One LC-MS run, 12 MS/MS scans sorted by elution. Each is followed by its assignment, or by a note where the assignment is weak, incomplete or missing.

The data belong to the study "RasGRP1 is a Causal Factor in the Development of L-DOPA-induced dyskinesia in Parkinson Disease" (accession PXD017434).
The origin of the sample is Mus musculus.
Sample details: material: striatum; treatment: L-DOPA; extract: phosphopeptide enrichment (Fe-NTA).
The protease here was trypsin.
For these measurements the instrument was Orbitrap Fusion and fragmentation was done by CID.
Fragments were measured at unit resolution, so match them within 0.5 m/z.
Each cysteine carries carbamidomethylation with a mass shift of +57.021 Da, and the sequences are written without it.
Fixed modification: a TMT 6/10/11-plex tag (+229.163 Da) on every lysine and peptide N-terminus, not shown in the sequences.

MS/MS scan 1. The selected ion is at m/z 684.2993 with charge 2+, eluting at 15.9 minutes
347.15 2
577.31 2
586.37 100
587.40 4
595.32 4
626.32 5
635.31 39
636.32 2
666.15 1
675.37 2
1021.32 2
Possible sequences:
* RS(ph)SS(ph)VDTAR (unlikely)
* RSS(ph)S(ph)VDTAR (unlikely)
* RS(ph)S(ph)SVDTAR (unlikely)
The doubt is over which residue is modified.
Marked peaks, assuming the first: 347.15 is y3+, 635.31 is parent-H3PO4++, 675.37 is parent-H2O++, 1021.32 is b6+

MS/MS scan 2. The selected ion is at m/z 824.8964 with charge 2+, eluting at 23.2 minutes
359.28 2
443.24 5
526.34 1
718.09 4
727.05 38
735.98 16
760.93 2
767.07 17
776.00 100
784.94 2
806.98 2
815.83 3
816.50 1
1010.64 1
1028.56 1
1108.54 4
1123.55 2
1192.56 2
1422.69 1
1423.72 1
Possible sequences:
* GSS(ph)PKQS(ph)PSR (likely)
* GS(ph)SPKQS(ph)PSR (unlikely)
The doubt is over which residue is modified.
Marked peaks, assuming the first: 359.28 is y3+, 443.24 is b3-H3PO4+, 526.34 is y4+, 776.00 is parent-H3PO4++, 815.83 is parent-H2O++, 1010.64 is y7-H3PO4+, 1108.54 is y7+, 1123.55 is b6+, 1192.56 is b7-H3PO4+

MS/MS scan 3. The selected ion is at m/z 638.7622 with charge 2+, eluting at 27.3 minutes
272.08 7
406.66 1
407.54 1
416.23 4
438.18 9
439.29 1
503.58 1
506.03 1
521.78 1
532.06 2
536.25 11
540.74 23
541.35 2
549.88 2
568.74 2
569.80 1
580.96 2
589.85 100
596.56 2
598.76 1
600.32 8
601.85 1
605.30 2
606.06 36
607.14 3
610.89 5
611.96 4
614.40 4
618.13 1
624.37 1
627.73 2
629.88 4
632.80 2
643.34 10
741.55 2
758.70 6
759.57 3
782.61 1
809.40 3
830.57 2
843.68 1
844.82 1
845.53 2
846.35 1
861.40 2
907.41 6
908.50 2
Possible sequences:
* ADSAS(ph)PS(ph)PR (probable)
Marked peaks: 272.08 is y2+, 416.23 is b2+, 438.18 is y4-H3PO4+, 536.25 is y4+, 589.85 is parent-H3PO4++, 605.30 is y5-H3PO4+, 629.88 is parent-H2O++, 643.34 is b5-H3PO4+, 861.40 is y7+, 907.41 is b7-H3PO4+, 908.50 is b7-H3PO4+ 13C

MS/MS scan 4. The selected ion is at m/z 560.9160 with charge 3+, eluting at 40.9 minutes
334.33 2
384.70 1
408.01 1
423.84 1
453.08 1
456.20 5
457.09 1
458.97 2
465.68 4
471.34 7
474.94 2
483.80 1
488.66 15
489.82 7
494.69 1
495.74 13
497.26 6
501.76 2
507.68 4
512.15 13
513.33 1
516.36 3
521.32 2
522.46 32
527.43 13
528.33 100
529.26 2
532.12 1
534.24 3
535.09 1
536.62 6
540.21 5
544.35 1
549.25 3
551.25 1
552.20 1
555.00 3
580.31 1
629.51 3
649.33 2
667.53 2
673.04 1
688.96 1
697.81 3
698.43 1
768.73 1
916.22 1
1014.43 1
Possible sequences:
* IQPVTHS(ph)GQHS(ph)T (likely)
* IQPVTHS(ph)GQHST(ph) (unlikely)
The doubt is over which residue is modified.
Marked peaks, assuming the first: 458.97 is y8-H3PO4++, 471.34 is b2+, 488.66 is b11-H3PO4+++, 507.68 is y8++, 516.36 is b8-H3PO4++, 528.33 is parent-H3PO4+++, 534.24 is y4-H2O+, 535.09 is y4-H2O+ 13C, 536.62 is b7++, 555.00 is parent-H2O+++, 629.51 is b9++, 697.81 is b10++

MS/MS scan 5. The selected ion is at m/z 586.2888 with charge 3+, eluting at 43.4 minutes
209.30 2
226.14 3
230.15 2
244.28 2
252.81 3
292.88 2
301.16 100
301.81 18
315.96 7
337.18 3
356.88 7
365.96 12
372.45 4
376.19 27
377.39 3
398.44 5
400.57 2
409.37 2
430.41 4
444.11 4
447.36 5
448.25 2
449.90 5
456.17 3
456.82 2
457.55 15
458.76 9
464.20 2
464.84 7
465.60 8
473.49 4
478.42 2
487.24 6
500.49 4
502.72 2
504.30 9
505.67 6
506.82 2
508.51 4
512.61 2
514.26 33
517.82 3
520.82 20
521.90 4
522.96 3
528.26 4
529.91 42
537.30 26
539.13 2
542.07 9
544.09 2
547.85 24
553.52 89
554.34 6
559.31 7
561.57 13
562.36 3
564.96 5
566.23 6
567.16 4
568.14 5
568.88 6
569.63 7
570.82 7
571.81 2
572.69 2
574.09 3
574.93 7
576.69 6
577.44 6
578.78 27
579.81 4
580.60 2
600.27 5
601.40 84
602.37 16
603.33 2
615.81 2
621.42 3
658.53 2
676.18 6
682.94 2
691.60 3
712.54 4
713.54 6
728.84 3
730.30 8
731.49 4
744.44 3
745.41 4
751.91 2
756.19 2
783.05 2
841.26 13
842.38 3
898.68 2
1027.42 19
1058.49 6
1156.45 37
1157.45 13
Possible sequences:
* STS(ph)QQGEEPQK (possible)
* S(ph)TSQQGEEPQK (unlikely)
* ST(ph)SQQGEEPQK (unlikely)
The doubt is over which residue is modified.
Marked peaks, assuming the first: 301.16 is y3++, 365.96 is y4++, 376.19 is y1+, 377.39 is y1+ 13C, 465.60 is b7-H3PO4++, 504.30 is y2+, 514.26 is b7++, 529.91 is b8-H3PO4++, 553.52 is parent-H3PO4+++, 601.40 is y3+, 602.37 is y3+ 13C, 841.26 is b5+, 1027.42 is b7+, 1058.49 is b8-H3PO4+, 1156.45 is b8+, 1157.45 is b8+ 13C

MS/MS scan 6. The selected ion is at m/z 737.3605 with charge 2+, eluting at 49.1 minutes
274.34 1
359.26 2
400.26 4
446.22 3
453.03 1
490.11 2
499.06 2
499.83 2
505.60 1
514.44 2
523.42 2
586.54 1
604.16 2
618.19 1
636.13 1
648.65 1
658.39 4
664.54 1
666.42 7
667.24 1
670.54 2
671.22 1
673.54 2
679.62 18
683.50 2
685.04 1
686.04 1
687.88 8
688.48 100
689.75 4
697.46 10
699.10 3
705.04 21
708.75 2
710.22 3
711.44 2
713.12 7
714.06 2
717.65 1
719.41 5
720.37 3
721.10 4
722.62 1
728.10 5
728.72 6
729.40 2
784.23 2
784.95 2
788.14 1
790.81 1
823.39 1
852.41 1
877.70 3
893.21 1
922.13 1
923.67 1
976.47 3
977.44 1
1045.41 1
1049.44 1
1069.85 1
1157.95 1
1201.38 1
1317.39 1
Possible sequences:
* TS(ph)VSSVSASPSR (probable)
* T(ph)SVSSVSASPSR (unlikely)
The doubt is over which residue is modified.
Marked peaks, assuming the first: 400.26 is b2-H3PO4+, 446.22 is y4+, 604.16 is y6+, 666.42 is b4-H2O+, 667.24 is b4-H2O+ 13C, 688.48 is parent-H3PO4++, 976.47 is y10+, 977.44 is y10+ 13C

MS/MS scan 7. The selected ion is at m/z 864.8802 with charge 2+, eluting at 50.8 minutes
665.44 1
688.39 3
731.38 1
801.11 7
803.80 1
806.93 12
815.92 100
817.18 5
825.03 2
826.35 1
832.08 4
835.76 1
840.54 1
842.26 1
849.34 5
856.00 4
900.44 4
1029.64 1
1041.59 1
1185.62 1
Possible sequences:
* TEVEPDESS(ph)AAER (possible)
* TEVEPDES(ph)SAAER (possible)
The doubt is over which residue is modified.
Marked peaks, assuming the first: 688.39 is b4+, 731.38 is y7-H3PO4+, 815.92 is parent-H3PO4++, 856.00 is parent-H2O++, 900.44 is b6+, 1185.62 is b9-H3PO4+

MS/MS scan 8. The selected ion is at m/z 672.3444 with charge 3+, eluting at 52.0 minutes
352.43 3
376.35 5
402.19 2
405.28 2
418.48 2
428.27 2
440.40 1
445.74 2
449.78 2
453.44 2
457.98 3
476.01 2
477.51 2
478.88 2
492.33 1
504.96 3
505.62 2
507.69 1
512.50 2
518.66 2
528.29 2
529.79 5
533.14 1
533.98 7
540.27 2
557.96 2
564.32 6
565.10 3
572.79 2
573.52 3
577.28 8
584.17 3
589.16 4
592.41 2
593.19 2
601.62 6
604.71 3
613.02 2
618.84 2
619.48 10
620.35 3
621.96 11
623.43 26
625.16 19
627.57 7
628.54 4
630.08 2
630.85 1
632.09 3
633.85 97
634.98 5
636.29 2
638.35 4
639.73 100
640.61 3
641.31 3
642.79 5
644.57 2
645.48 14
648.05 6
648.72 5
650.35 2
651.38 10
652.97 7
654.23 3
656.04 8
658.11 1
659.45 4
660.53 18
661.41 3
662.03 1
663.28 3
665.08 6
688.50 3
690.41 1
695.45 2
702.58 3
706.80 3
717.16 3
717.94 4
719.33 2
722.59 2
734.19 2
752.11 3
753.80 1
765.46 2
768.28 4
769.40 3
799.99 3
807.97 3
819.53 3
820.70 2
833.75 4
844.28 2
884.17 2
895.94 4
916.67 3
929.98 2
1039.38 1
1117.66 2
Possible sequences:
* ISQHGGSSTS(ph)LSSTK (possible)
* ISQHGGSST(ph)SLSSTK (unlikely)
* ISQHGGS(ph)STSLSSTK (unlikely)
* ISQHGGSS(ph)TSLSSTK (unlikely)
The doubt is over which residue is modified.
Marked peaks, assuming the first: 376.35 is y1+, 564.32 is y3+, 577.28 is b10-H3PO4++, 623.43 is y10-H2O++, 633.85 is b11-H3PO4++, 639.73 is parent-H3PO4+++, 651.38 is y4+, 660.53 is y11++

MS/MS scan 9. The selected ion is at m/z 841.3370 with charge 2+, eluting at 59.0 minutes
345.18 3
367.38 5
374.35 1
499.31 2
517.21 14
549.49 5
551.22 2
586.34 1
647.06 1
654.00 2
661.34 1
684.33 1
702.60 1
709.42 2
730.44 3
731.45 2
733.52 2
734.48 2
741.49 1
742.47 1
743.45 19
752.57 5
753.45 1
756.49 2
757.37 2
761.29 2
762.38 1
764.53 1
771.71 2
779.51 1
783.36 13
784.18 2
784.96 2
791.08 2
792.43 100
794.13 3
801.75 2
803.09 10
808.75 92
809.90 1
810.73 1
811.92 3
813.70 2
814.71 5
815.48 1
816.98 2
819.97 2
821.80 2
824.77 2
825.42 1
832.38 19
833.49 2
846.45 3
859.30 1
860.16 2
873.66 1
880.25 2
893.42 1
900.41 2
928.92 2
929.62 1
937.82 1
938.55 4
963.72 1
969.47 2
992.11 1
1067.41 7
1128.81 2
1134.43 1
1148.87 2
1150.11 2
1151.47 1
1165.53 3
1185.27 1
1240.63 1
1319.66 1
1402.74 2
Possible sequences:
* DGDSGS(ph)LGS(ph)PSASR (possible)
* DGDSGS(ph)LGSPS(ph)ASR (unlikely)
* DGDSGS(ph)LGSPSAS(ph)R (unlikely)
* DGDSGSLGS(ph)PS(ph)ASR (unlikely)
The doubt is over which residue is modified.
Marked peaks, assuming the first: 345.18 is b1+, 517.21 is y5+ or b3+, 730.44 is b6-H3PO4+, 792.43 is parent-H3PO4++, 832.38 is parent-H2O++, 900.41 is b8-H3PO4+

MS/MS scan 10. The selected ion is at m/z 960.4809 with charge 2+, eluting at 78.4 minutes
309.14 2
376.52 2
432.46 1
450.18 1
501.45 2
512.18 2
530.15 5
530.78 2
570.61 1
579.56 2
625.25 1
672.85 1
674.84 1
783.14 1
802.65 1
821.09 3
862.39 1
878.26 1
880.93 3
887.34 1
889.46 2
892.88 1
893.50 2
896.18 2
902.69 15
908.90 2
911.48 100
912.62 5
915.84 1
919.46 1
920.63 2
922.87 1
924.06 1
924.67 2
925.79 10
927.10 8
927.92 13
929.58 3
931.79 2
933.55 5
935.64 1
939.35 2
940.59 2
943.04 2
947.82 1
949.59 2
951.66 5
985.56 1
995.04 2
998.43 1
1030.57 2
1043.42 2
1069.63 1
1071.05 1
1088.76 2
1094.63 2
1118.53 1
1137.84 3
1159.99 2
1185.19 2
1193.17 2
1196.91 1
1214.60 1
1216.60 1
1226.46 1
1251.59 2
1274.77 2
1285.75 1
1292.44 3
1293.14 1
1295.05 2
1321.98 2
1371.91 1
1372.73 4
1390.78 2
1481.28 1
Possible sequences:
* AMS(ph)TTSVTSSQPGK (possible)
* AMSTT(ph)SVTSSQPGK (unlikely)
* AMST(ph)TSVTSSQPGK (unlikely)
* AMSTTS(ph)VTSSQPGK (unlikely)
The doubt is over which residue is modified.
Marked peaks, assuming the first: 376.52 is y1+, 501.45 is b3-H3PO4+, 530.78 is y3+, 911.48 is parent-H3PO4++, 933.55 is y7+, 951.66 is parent-H2O++, 1088.76 is b8+, 1372.73 is b11-H2O+

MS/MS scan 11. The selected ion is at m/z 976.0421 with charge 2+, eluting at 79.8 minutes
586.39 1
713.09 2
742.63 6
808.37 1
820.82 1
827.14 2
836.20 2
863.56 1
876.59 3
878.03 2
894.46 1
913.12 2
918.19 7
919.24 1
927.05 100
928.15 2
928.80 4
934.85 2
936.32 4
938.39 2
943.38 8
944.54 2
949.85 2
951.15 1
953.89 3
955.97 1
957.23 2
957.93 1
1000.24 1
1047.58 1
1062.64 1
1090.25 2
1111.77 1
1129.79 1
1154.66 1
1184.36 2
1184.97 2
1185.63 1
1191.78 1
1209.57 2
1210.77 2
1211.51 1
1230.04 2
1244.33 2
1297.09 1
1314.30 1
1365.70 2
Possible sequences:
* QS(ph)NIQTLDRPIK (possible)
* QSNIQT(ph)LDRPIK (unlikely)
The doubt is over which residue is modified.
Marked peaks, assuming the first: 742.63 is y4+, 927.05 is parent-H3PO4++, 1365.70 is b9+

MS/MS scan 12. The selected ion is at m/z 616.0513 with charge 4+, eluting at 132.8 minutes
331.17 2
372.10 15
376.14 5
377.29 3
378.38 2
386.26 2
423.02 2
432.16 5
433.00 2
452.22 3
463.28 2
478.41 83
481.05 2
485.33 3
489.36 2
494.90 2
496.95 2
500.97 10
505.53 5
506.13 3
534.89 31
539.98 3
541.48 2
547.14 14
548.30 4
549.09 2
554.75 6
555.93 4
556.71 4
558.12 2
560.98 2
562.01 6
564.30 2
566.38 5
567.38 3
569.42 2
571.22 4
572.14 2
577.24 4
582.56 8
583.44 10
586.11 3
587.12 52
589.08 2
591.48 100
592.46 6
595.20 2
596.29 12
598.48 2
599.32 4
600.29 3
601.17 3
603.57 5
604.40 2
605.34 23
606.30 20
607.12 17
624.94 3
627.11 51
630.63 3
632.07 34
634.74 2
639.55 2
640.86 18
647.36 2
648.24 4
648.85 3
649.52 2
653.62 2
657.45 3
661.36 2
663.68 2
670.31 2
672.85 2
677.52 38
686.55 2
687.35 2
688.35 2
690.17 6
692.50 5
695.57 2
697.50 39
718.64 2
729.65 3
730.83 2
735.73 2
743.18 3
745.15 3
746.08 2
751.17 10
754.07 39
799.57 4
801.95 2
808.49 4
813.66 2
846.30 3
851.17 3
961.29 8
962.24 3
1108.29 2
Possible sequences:
* SDS(ph)CSDFTAILPDKPNR (possible)
* S(ph)DSCSDFTAILPDKPNR (possible)
The doubt is over which residue is modified.
Marked peaks, assuming the first: 372.10 is y4++, 386.26 is y3+, 432.16 is b2+, 478.41 is y6++, 500.97 is y11+++, 534.89 is y7++, 571.22 is a3+, 582.56 is y8-H2O++, 596.29 is b8-H2O++, 599.32 is b3+, 605.34 is b8++, 627.11 is y9++, 632.07 is b9-H2O++, 640.86 is b9++, 677.52 is y10++ or y15+++, 697.50 is b10++, 751.17 is y11++, 754.07 is b11++, 846.30 is b5+, 961.29 is b6+, 962.24 is b6+ 13C